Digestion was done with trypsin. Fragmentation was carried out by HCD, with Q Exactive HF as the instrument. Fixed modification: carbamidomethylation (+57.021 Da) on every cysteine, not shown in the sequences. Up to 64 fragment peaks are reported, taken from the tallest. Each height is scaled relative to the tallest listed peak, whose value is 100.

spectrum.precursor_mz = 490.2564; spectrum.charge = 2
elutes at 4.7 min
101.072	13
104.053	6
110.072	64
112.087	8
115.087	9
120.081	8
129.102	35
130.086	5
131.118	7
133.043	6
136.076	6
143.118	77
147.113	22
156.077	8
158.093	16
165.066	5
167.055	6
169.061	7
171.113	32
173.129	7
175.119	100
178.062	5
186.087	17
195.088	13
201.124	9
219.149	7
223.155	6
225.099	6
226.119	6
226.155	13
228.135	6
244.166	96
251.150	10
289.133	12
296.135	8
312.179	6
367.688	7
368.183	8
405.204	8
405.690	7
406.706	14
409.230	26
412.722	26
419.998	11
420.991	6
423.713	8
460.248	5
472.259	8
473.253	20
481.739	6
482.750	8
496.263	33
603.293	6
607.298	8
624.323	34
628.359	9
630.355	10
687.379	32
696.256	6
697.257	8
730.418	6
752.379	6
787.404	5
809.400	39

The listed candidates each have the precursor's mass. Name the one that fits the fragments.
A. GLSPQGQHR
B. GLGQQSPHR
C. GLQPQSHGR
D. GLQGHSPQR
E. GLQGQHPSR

B: GLGQQSPHR.

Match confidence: firm, 99%
Annotation:
101.072	Q immonium
110.072	H immonium
112.087	R-NH3 immonium
143.118	a2
158.093	y1-NH3
171.113	b2
175.119	y1
186.087	GQ internal
228.135	b3
312.179	y2
367.688	y6-H2O++
368.183	y6-NH3++
405.204	y7++
409.230	y3
481.739	parent-NH3++
496.263	y4
607.298	y5-NH3
624.323	y5
752.379	y6
809.400	y7